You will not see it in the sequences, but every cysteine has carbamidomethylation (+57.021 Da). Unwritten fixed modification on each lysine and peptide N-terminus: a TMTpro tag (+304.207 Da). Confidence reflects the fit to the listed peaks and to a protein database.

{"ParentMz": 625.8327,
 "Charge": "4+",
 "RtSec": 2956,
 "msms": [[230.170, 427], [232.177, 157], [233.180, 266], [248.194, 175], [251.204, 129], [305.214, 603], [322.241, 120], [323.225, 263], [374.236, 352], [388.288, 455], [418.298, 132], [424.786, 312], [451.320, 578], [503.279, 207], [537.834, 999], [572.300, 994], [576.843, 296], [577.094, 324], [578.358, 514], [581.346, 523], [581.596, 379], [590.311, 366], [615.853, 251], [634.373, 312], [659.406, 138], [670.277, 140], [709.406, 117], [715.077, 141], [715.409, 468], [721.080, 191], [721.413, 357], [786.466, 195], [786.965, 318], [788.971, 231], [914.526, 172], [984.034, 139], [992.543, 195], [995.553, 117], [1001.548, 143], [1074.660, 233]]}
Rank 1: S[+79.9663]ES[+79.9663]PKEPEQLRK (confidence 90%)
Monoisotopic mass: 2499.2957 Da
Error: +2.4 ppm
Intensity explained: 30%
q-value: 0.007
Protein match: Heterogeneous nuclear ribonucleoprotein A1 (Hnrnpa1, P49312)
Protein positions: 4-15
Neutral mass: 2499.302 Da
Residues whose order the peaks leave open: S1-S3, P4-E6, P7-E8, Q9-R11
Labelled peaks: y1 +K 451.320, y4++ +QLR 424.786, y6 +PE 1074.660, y6++ 537.834, y9+++ +PKE 578.358, b2-H3PO4 503.279, b3-H3PO4 670.277, internal PKE 659.406, whole tag 305.214

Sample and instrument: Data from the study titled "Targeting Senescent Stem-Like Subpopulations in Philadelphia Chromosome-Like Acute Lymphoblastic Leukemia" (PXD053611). Origin (species): Mus musculus. Sample details: run type: fraction series; material: leukemia cells from xenograft; health: CRLF2-rearranged Ph-like B-cell acute lymphoblastic leukemia; treatment: ruxolitinib in vivo; extract: TiO2 phosphopeptide enrichment; mixed channels: ruxolitinib 0, 3, 7, 28, 56 days in two xenograft models; fraction: 18. The protease used was trypsin. Measured on Q Exactive HF (HCD).